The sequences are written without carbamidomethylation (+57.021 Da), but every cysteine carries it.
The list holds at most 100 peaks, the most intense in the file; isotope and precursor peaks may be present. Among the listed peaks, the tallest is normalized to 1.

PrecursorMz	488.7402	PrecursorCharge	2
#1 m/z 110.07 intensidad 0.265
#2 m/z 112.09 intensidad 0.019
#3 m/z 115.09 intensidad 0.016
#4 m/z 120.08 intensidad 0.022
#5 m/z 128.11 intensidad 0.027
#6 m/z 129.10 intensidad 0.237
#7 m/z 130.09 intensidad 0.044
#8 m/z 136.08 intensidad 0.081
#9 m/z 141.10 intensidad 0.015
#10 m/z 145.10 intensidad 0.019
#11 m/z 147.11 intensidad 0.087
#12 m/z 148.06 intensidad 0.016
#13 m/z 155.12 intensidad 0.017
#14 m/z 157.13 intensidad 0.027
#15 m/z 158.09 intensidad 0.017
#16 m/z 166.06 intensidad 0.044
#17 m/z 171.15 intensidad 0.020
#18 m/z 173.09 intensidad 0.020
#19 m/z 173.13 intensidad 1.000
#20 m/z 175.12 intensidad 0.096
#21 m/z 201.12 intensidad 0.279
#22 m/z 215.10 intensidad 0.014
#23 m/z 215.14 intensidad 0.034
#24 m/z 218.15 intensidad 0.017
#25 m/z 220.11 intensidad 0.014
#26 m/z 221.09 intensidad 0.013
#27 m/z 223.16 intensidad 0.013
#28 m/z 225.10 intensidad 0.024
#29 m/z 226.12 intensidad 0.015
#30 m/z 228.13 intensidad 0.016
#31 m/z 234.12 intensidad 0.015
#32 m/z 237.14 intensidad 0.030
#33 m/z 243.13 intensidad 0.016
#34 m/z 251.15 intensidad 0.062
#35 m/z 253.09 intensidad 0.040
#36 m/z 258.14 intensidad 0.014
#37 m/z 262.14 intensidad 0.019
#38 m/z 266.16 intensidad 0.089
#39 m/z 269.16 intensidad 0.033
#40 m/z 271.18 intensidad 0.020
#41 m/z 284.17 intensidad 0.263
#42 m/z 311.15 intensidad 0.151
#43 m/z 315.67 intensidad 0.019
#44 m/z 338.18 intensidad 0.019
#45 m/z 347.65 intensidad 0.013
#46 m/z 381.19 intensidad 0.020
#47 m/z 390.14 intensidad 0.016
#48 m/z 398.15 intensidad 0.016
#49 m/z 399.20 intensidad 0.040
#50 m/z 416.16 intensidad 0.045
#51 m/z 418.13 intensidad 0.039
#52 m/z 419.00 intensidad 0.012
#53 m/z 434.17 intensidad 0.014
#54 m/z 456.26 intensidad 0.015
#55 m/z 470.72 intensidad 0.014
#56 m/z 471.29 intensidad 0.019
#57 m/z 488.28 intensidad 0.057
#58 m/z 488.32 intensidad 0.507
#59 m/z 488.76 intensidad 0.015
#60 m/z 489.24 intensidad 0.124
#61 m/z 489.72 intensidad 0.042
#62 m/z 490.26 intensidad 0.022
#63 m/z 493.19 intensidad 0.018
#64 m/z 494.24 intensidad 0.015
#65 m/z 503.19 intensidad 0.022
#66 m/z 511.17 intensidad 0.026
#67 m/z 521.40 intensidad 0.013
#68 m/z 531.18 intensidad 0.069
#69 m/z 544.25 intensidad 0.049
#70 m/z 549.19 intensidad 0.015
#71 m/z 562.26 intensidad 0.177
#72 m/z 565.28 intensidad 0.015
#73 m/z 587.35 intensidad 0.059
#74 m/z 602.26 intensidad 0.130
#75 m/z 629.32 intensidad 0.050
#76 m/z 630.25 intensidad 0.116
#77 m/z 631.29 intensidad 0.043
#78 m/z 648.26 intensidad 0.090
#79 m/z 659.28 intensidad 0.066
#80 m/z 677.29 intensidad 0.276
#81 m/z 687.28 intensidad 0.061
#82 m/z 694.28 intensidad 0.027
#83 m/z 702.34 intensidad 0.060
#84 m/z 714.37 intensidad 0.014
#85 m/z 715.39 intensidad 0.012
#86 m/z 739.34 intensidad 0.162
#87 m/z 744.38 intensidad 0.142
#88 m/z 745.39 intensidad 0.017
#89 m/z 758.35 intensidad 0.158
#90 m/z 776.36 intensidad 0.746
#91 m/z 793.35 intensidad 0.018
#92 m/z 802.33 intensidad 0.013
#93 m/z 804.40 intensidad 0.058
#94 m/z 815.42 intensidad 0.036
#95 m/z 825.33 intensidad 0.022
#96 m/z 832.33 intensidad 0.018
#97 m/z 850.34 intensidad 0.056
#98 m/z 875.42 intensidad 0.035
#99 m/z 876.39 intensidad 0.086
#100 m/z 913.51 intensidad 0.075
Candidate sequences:
- TVVDYDHK: 99%
Elemental formula: C43H65N11O15
Explained intensity: 56%
Cleavages seen: 7 of 7
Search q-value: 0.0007
Fragment ions:
110.07 → imm H
129.10 → y1-18
130.09 → y1-17
136.08 → imm Y
147.11 → y1
173.13 → a2
201.12 → b2
215.10 → int VD
225.10 → int DH-28
253.09 → int DH
266.16 → y2-18
284.17 → y2
381.19 → y3-18
399.20 → y3
416.16 → int YDH
493.19 → int VDYD
531.18 → int DYDH
544.25 → y4-18
562.26 → y4
659.28 → y5-18
677.29 → y5
758.35 → y6-18
776.36 → y6
875.42 → y7

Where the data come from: Digestion: trypsin. Source instrument: Orbitrap Exploris 480.